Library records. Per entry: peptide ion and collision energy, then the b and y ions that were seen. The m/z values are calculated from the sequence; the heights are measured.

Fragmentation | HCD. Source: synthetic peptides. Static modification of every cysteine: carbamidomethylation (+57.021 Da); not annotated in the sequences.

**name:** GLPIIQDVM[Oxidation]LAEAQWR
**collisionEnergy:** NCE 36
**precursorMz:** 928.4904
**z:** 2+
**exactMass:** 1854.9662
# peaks
171.113 <8.1> b2
175.119 <42.6> y1
268.166 <100.0> b3
361.198 <30.4> y2
381.250 <57.7> b4
489.257 <15.3> y3
560.284 <77.1> y9++
560.294 <77.1> y4
689.337 <52.1> y5
760.374 <89.5> y6
873.458 <70.2> y7
1020.493 <34.5> y8
1119.562 <28.0> y9
1234.589 <36.6> y10
1362.647 <39.2> y11
1475.731 <11.3> y12
END

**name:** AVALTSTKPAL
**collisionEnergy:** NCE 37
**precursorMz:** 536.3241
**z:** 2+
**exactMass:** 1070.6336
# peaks
132.102 <3.6> y1
171.113 <100.0> b2
203.139 <3.3> y2
242.150 <80.9> b3
300.192 <52.8> y3
308.687 <0.4> y6++
428.287 <18.5> y4
529.334 <8.9> y5
616.366 <17.3> y6
717.414 <30.4> y7
830.498 <6.1> y8
901.535 <9.5> y9
END

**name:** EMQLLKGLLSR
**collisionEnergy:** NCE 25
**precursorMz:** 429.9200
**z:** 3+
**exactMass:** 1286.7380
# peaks
175.119 <4.3> y1
188.121 <7.1> y3++
244.663 <1.4> y4++
261.090 <2.8> b2
262.151 <25.0> y2
273.174 <0.6> y5++
337.221 <100.0> y6++
375.235 <63.8> y3
389.149 <2.3> b3
393.763 <58.4> y7++
450.305 <82.0> y8++
488.319 <9.1> y4
502.233 <1.5> b4
514.335 <57.4> y9++
545.341 <67.8> y5
579.855 <12.4> y10++
615.317 <0.5> b5
673.436 <13.9> y6
786.520 <4.7> y7
800.433 <0.7> b7
899.604 <0.7> y8
913.518 <0.3> b8
END